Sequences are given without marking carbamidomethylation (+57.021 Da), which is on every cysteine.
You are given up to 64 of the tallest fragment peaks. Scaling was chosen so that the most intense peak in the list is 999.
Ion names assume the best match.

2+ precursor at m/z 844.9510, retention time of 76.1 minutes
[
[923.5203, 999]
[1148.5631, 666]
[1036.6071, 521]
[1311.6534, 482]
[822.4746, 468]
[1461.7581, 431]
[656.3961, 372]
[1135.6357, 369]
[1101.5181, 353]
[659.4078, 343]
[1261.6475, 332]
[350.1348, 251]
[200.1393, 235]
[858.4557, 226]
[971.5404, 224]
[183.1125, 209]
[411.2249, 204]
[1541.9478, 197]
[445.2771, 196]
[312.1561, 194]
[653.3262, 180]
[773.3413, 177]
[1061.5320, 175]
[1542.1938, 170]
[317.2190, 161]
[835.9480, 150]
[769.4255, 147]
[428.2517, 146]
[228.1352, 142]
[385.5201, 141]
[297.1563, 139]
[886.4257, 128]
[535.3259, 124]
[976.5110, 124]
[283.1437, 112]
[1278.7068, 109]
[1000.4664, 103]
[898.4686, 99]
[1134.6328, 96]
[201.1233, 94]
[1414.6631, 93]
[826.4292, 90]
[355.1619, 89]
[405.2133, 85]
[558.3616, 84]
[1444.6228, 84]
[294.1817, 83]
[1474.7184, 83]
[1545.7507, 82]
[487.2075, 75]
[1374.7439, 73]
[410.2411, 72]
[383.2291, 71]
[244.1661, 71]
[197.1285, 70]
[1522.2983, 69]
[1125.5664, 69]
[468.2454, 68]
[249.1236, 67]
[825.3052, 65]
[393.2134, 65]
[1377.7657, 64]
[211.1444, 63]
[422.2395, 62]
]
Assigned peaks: y2 294.18; y3 422.24; y4 535.33; y6 769.43; y7 898.47; y8 1061.53; y9 1148.56; y10 1261.65; y11 1374.74; y12 1461.76; b2 228.14; b4 428.25; y3-NH3 405.21; b3-H2O 297.16; b4-H2O 410.24; b4-NH3 411.22; a2 200.14; precursor-H2O++ 835.95
Best match: QVSLLSYESFLQFK (99%)
Mods: none
Chemical formula: C80H121N17O23
Theoretical neutral mass: 1687.8821 Da
Error: +3.2 ppm
Intensity explained: 29%
Bonds covered: 10 of 13
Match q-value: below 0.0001
From protein: MOSC domain protein (FUT82_13405, A0A0B7GUE3)
Observed mass: 1687.887 Da
Likely interfering peptide: GEYFSDGSPVDVGNALTYTIQGLK [z=3] - y3 317.22; b3 350.13; y4 445.28; y5 558.36; y6 659.41; y7 822.47; y8 923.52; y9 1036.61; y12 1278.71

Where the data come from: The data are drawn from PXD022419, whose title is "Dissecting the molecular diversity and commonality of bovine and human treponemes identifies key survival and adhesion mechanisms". Conditions of this sample: organism: Treponema phagedenis; material: cell pellet. The peptides come from proteins digested with trypsin. Measured on Q Exactive.